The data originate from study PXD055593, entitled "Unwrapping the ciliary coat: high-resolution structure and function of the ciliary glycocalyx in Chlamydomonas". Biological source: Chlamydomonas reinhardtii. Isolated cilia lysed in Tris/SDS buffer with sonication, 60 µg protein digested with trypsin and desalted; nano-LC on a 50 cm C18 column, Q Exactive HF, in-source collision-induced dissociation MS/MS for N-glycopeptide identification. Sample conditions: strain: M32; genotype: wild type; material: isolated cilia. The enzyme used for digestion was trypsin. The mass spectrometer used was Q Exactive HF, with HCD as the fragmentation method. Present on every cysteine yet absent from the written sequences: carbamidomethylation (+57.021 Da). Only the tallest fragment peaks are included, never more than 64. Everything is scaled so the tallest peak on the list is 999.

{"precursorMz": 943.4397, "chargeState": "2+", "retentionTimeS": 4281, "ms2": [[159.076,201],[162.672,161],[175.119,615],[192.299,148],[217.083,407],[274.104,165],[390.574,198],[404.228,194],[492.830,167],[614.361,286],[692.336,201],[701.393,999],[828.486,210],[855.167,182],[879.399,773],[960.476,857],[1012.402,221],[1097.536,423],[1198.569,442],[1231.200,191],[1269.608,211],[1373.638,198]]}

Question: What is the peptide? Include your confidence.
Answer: TDGTQNATHGSDSPISAAR (0.99)

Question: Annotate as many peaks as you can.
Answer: 175.119 -> y1 +R, 404.228 -> y4 +SAA, 614.361 -> y6 +PI, 701.393 -> y7 +S, 960.476 -> y10 +GSD, 1097.536 -> y11 +H, 1198.569 -> y12 +T, 1269.608 -> y13 +A, 692.336 -> y14 2+ +N, 217.083 -> b2 +TD, 274.104 -> b3 +G, 159.076 -> GT internal

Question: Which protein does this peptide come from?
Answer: Nucleoside diphosphate kinase 6 (CHLRE_16g654300v5, Q69B19), residues 113 to 131.

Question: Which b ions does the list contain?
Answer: b2 and b3.

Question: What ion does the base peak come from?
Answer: What appears at m/z 701.393 is y7, namely the last 7 residues (SPISAAR), charge 1+.